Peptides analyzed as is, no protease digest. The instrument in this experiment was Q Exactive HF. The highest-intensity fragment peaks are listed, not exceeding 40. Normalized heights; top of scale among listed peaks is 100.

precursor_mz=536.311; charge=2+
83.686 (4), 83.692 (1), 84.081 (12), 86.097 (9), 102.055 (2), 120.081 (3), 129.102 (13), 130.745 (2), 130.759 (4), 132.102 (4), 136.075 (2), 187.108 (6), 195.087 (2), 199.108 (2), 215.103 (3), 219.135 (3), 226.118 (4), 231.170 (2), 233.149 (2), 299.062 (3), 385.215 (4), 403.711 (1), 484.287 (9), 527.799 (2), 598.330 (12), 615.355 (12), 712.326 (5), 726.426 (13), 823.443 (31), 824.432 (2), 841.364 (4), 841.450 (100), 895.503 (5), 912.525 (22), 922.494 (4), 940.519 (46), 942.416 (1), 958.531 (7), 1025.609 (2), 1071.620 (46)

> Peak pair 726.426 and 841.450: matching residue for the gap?
The gap comes to 115.024. The residue that fits is aspartate (D), residue mass 115.027.

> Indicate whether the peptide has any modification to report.
The answer is no.

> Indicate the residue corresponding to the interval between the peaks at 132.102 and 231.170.
The gap equals 99.068 and corresponds to valine (V), which has a residue mass of 99.068.

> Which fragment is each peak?
132.102 → y1
231.170 → y2
385.215 → b3
484.287 → b4
598.330 → b5
726.426 → b6
841.450 → b7
940.519 → b8
823.443 → b7-H2O
824.432 → b7-NH3
912.525 → a8
527.799 → precursor-NH3(2+)
1071.620 → precursor
187.108 → DV-CO internal
215.103 → DV internal
84.081 → imm(K-NH3)
86.097 → imm(L/I)
102.055 → imm(E)

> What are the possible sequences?
#1 REVVNKDVL [0.99]

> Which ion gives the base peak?
Peak at m/z 841.450, assigned b7: the first 7 residues (REVVNKD), charge 1+.